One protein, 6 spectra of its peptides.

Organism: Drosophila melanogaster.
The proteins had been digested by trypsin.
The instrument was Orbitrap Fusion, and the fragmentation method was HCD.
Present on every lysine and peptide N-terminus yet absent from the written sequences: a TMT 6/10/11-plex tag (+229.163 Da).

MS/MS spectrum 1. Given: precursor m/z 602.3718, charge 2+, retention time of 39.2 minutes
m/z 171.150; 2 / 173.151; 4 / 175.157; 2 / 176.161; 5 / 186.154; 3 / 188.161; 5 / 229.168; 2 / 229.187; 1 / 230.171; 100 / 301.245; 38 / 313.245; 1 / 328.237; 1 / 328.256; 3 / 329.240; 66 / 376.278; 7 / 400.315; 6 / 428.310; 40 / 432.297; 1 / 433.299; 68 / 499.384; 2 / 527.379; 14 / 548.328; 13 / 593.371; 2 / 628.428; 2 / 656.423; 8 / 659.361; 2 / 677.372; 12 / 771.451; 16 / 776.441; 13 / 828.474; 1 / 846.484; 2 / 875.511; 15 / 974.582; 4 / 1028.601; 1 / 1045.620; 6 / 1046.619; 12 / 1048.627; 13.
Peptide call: VVVEDGK 99%
Annotation:
m/z 230.171: whole tag
m/z 301.245: a1+
m/z 329.240: b1+
m/z 376.278: y1+
m/z 400.315: a2+
m/z 428.310: b2+
m/z 433.299: y2+
m/z 499.384: a3+
m/z 527.379: b3+
m/z 548.328: y3+
m/z 593.371: p-H2O++
m/z 628.428: a4+
m/z 656.423: b4+
m/z 659.361: y4-H2O+
m/z 677.372: y4+
m/z 771.451: b5+
m/z 776.441: y5+
m/z 828.474: b6+
m/z 875.511: y6+

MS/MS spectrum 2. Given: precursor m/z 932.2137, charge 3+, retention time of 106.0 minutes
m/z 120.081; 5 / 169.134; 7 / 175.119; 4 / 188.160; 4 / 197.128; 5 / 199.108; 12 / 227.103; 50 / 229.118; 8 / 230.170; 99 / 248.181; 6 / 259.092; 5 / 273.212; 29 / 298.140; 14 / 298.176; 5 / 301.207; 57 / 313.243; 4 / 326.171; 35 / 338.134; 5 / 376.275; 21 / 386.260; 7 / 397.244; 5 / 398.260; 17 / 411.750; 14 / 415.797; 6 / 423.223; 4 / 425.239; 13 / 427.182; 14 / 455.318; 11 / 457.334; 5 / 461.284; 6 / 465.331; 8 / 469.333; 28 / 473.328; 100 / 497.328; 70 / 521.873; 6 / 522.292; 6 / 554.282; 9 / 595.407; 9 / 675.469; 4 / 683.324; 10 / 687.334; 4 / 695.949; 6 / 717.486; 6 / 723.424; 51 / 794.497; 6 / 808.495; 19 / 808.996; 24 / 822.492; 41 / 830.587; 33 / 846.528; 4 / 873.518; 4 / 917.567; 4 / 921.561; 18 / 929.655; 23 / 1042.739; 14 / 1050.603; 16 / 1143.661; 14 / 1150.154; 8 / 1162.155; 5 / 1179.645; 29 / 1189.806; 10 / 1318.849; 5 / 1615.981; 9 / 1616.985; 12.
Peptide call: APVPEVVEEPEAEFLVKPK 99%
Annotation:
m/z 120.081: F immonium
m/z 169.134: int(PV-CO)
m/z 197.128: int(PV)
m/z 199.108: int(PE-CO)
m/z 227.103: int(PE)
m/z 229.118: int(EV)
m/z 230.170: whole tag
m/z 259.092: int(EE)
m/z 273.212: a1+
m/z 298.140: int(PEA)
m/z 301.207: b1+
m/z 326.171: int(VPE)
m/z 376.275: y1+
m/z 398.260: b2+
m/z 415.797: y3++
m/z 423.223: int(PVPE)
m/z 425.239: int(VPEV)
m/z 427.182: int(EPEA)
m/z 455.318: y2-H2O+
m/z 457.334: int(VK)
m/z 465.331: y4++
m/z 469.333: a3+
m/z 473.328: y2+
m/z 497.328: b3+
m/z 521.873: y5++
m/z 522.292: int(PVPEV)
m/z 554.282: int(PEVVE)
m/z 595.407: y6++
m/z 683.324: int(PEVVEE)
m/z 687.334: int(PEAEFL)
m/z 717.486: int(FLVK)
m/z 723.424: b5+
m/z 794.497: a6+
m/z 808.495: y10++
m/z 808.996: y10++ isotope
m/z 822.492: b6+
m/z 830.587: y3+
m/z 921.561: b7+
m/z 929.655: y4+
m/z 1042.739: y5+
m/z 1050.603: b8+
m/z 1179.645: b9+
m/z 1189.806: y6+
m/z 1318.849: y7+
m/z 1615.981: y10+
m/z 1616.985: y10+ isotope

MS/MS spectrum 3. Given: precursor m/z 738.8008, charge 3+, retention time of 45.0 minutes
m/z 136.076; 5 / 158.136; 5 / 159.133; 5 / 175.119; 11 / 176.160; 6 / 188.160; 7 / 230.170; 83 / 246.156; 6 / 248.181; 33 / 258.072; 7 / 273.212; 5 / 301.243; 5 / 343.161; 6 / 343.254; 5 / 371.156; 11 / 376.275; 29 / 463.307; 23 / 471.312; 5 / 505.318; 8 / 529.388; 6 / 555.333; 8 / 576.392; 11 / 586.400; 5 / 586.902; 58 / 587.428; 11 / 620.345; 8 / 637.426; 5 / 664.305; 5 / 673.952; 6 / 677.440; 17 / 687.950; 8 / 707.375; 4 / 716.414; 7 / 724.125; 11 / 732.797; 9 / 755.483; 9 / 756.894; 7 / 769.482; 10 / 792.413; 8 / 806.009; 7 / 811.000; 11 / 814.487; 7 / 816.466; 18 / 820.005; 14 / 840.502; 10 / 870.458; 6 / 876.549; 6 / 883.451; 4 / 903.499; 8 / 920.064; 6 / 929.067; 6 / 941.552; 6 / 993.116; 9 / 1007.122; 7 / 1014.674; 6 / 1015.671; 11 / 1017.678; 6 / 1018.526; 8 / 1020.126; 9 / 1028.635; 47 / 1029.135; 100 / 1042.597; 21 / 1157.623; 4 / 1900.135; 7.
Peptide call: KIKDTTYTISK 99%
Annotation:
m/z 136.076: Y immonium
m/z 230.170: whole tag
m/z 376.275: y1+
m/z 463.307: y2+
m/z 529.388: b3++
m/z 576.392: y3+
m/z 586.902: b4++
m/z 587.428: b1+
m/z 637.426: b5++
m/z 677.440: y4+
m/z 687.950: b6++
m/z 732.797: p-H2O+++
m/z 769.482: b7++
m/z 811.000: b8-H2O++
m/z 814.487: y10++
m/z 820.005: b8++
m/z 840.502: y5+
m/z 876.549: b9++
m/z 920.064: b10++
m/z 941.552: y6+
m/z 1042.597: y7+
m/z 1157.623: y8+

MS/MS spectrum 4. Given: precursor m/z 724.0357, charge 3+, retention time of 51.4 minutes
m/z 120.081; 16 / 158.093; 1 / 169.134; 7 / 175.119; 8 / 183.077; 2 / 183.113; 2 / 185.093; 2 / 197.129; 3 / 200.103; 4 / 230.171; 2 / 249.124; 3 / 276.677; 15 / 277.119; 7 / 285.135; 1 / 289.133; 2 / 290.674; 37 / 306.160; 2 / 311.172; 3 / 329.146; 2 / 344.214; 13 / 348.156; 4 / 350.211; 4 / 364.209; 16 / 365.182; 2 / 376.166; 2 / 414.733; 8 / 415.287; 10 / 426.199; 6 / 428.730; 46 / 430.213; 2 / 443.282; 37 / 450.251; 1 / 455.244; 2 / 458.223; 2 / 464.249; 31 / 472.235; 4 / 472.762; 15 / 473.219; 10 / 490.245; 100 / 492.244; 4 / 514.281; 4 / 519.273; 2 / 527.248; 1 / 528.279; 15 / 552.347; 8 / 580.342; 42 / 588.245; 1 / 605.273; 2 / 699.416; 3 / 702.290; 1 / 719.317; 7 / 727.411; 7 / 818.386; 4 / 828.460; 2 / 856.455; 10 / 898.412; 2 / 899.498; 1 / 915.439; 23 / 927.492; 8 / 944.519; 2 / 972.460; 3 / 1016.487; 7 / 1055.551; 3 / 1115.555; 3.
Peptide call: NVHFEAQVTPVNDPSMR 99%
Annotation:
m/z 120.081: F immonium
m/z 158.093: y1-NH3+
m/z 169.134: int(PV-CO)
m/z 175.119: y1+
m/z 185.093: int(PS)
m/z 197.129: int(PV)
m/z 200.103: int(AQ)
m/z 230.171: whole tag
m/z 249.124: int(FE-CO)
m/z 277.119: int(FE)
m/z 285.135: int(HF)
m/z 289.133: y2-NH3+
m/z 290.674: b3++
m/z 306.160: y2+
m/z 311.172: int(PVN)
m/z 329.146: int(EAQ)
m/z 344.214: b1+
m/z 348.156: int(FEA)
m/z 364.209: b4++
m/z 376.166: y3-NH3+
m/z 415.287: a2+
m/z 426.199: int(PVND)
m/z 428.730: b5++
m/z 443.282: b2+
m/z 455.244: b6-H2O++
m/z 458.223: y8++
m/z 464.249: b6++
m/z 472.235: y4-H2O+
m/z 473.219: y4-NH3+
m/z 490.245: y4+
m/z 519.273: b7-H2O++
m/z 528.279: b7++
m/z 552.347: a3+
m/z 580.342: b3+
m/z 588.245: y5-NH3+
m/z 605.273: y5+
m/z 699.416: a4+
m/z 702.290: y6-NH3+
m/z 719.317: y6+
m/z 727.411: b4+
m/z 818.386: y7+
m/z 828.460: a5+
m/z 856.455: b5+
m/z 898.412: y8-NH3+
m/z 899.498: a6+
m/z 915.439: y8+
m/z 927.492: b6+
m/z 1016.487: y9+
m/z 1055.551: b7+
m/z 1115.555: y10+

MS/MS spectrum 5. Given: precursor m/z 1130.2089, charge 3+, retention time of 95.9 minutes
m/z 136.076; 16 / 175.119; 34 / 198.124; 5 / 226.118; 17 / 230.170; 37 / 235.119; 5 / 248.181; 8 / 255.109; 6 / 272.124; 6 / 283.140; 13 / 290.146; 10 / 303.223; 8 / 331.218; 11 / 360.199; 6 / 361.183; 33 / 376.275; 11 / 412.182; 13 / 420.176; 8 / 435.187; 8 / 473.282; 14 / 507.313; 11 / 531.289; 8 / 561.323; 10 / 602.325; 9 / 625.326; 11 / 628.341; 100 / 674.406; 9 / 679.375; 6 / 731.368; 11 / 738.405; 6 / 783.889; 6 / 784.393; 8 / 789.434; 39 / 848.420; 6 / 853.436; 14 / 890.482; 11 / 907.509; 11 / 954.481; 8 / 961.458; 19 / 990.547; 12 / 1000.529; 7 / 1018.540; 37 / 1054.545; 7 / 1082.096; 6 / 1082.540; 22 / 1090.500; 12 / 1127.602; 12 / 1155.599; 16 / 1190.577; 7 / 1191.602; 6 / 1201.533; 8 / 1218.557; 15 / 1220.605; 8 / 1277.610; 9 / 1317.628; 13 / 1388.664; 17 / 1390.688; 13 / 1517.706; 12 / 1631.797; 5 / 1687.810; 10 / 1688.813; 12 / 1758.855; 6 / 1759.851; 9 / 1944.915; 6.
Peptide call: TM[Oxidation]FLDTQHPQGEAGLEAVQETEEELANR 99%
Annotation:
m/z 175.119: y1+
m/z 230.170: whole tag
m/z 283.140: int(PQG)
m/z 303.223: a1+
m/z 331.218: b1+
m/z 360.199: y3+
m/z 412.182: int(PQGE)
m/z 473.282: y4+
m/z 561.323: b3-CH4SO+
m/z 602.325: y5+
m/z 625.326: b3+
m/z 674.406: b4-CH4SO+
m/z 731.368: y6+
m/z 738.405: b4+
m/z 789.434: b5-CH4SO+
m/z 853.436: b5+
m/z 890.482: b6-CH4SO+
m/z 954.481: b6+
m/z 961.458: y8+
m/z 1018.540: b7-CH4SO+
m/z 1054.545: a7+
m/z 1082.540: b7+
m/z 1090.500: y9+
m/z 1155.599: b8-CH4SO+
m/z 1201.533: y10-NH3+
m/z 1218.557: y10+
m/z 1317.628: y11+
m/z 1388.664: y12+
m/z 1517.706: y13+
m/z 1687.810: y15+
m/z 1688.813: y15+ isotope
m/z 1944.915: y18+

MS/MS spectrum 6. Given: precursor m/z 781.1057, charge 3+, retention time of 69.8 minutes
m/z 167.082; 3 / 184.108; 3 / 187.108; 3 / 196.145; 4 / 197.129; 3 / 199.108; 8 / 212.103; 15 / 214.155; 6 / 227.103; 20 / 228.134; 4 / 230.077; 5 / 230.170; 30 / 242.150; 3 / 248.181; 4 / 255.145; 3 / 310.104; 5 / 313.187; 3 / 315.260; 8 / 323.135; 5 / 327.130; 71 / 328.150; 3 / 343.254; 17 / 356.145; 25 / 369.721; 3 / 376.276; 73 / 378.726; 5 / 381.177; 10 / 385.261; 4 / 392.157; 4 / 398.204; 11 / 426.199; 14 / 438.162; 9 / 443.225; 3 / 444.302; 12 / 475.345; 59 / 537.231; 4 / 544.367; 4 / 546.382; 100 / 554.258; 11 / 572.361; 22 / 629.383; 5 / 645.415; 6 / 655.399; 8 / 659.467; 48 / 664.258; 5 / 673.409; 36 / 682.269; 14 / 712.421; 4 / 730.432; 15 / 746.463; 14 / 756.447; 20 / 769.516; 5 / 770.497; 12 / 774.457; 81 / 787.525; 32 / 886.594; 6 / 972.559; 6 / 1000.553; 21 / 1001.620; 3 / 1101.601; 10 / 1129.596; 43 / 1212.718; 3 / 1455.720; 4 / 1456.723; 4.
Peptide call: ITQTTPEEPNDVQIAVK 99%
Annotation:
m/z 184.108: int(PN-CO)
m/z 199.108: int(TP)
m/z 212.103: int(PN)
m/z 214.155: int(QI-CO)
m/z 227.103: int(PE)
m/z 228.134: int(VQ)
m/z 230.077: int(ND)
m/z 230.170: whole tag
m/z 242.150: int(QI)
m/z 313.187: int(QIA)
m/z 315.260: a1+
m/z 327.130: int(PND)
m/z 328.150: int(TPE)
m/z 343.254: b1+
m/z 356.145: int(PEE)
m/z 376.276: y1+
m/z 426.199: int(PNDV)
m/z 444.302: b2+
m/z 475.345: y2+
m/z 544.367: a3+
m/z 546.382: y3+
m/z 554.258: int(PNDVQ)
m/z 572.361: b3+
m/z 645.415: a4+
m/z 655.399: b4-H2O+
m/z 659.467: y4+
m/z 673.409: b4+
m/z 682.269: int(PEEPND)
m/z 746.463: a5+
m/z 756.447: b5-H2O+
m/z 770.497: y5-NH3+
m/z 774.457: b5+
m/z 787.525: y5+
m/z 886.594: y6+
m/z 972.559: a7+
m/z 1000.553: b7+
m/z 1001.620: y7+
m/z 1101.601: a8+
m/z 1129.596: b8+
m/z 1212.718: y9+
m/z 1455.720: b11+
m/z 1456.723: b11+ isotope

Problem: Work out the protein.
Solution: Titin (sls, Q9I7U4).